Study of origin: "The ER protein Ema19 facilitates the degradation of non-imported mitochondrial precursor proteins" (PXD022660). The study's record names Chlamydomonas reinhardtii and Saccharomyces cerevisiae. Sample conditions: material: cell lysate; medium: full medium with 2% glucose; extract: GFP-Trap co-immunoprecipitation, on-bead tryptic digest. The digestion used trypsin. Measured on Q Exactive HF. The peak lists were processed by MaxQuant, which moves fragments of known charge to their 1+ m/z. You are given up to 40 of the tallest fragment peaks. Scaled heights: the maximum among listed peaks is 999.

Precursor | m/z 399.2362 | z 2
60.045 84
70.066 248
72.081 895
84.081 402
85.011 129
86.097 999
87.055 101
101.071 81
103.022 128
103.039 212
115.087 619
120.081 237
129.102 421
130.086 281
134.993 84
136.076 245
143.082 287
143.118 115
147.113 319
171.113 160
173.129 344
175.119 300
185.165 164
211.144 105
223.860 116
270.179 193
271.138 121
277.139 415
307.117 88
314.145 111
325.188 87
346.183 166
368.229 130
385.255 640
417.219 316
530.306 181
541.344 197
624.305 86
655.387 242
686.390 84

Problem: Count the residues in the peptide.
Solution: 7 amino acid residues.

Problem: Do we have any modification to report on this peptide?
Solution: Yes, as follows: carbamylation on the N-terminus.

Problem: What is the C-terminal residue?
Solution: Arginine, R.

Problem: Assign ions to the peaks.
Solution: immonium P at 70.066; immonium V at 72.081; immonium L/I at 86.097; immonium N at 87.055; a1 at 115.087; b1 at 143.082; y1 at 175.119; int(PL) at 211.144; int(NGV) at 271.138; b3 at 314.145; y3-NH3 at 368.229; y3 at 385.255; y5 at 541.344; y6 at 655.387

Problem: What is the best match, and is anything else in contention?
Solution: (carb)-VNGVPLR, probability 90%